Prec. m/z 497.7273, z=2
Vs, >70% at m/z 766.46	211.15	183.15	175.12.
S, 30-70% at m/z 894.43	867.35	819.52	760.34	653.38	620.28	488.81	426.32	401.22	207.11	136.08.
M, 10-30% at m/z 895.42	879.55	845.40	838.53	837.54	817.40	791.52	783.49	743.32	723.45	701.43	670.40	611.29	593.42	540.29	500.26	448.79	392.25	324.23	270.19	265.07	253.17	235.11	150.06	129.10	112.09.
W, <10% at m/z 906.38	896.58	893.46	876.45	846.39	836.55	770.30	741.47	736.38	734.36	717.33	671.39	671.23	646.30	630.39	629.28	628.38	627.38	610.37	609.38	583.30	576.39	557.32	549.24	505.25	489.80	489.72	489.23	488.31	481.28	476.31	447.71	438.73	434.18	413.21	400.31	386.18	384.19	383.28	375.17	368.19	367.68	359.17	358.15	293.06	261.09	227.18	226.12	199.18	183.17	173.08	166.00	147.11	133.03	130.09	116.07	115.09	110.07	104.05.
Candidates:
1) AYNRDPQM | leaning, 80%
Observed mass: 993.440 Da
Fragment annotation: 150.06 y1 +M, 375.17 y3 +PQ, 646.30 y5 +RD, 760.34 y6 +N, 235.11 b2 +AY, 505.25 b4 +NR, 620.28 b5 +D, 717.33 b6 +P, 359.17 b6^2, 845.40 b7 +Q, 261.09 y2-NH3, 358.15 y3-NH3, 629.28 y5-NH3, 743.32 y6-NH3, 906.38 y7-NH3, 207.11 a2, 817.40 a7, 104.05 imm M, 112.09 imm R-NH3, 136.08 imm Y

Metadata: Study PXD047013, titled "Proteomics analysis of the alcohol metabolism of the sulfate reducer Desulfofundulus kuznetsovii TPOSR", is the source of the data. Organism of origin: Desulfofundulus sp. TPOSR. Recorded for this sample: strain: TPOSR (DSM 110707); genome: GCF_011393055.1; material: cells; treatment: lactate (20 mM) as electron donor; time: mid-exponential phase. Proteolysis: trypsin. Acquisition details: instrument Orbitrap Exploris 480, fragmentation HCD.